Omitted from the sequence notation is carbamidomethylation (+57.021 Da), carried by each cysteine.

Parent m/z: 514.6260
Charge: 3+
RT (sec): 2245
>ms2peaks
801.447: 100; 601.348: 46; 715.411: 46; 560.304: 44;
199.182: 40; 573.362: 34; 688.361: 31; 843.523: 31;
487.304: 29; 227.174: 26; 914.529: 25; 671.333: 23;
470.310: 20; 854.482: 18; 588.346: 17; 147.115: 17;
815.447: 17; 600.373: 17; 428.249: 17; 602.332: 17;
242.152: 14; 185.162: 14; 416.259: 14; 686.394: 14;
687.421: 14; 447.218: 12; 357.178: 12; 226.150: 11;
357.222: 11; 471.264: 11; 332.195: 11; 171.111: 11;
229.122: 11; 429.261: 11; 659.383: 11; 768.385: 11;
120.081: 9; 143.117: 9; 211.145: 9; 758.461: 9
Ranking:
#1 SGRCPILVATAVAAR [fairly high]
Calculated monoisotopic mass: 1540.8508 Da | Precursor mass error: +3.5 ppm | Bond coverage: 6 of 14 | Precursor neutral mass: 1540.856 Da | Order taken from the database: S1-I6, V12-R15
Fragment annotation: 487.304 is y5, 671.333 is b6, 588.346 is y6, 416.259 is y4, 659.383 is y7, 758.461 is y8

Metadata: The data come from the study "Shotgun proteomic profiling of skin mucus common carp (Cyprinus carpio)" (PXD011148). Origin (species): Cyprinus carpio. Digestion: trypsin. Acquisition instrument: TripleTOF 5600.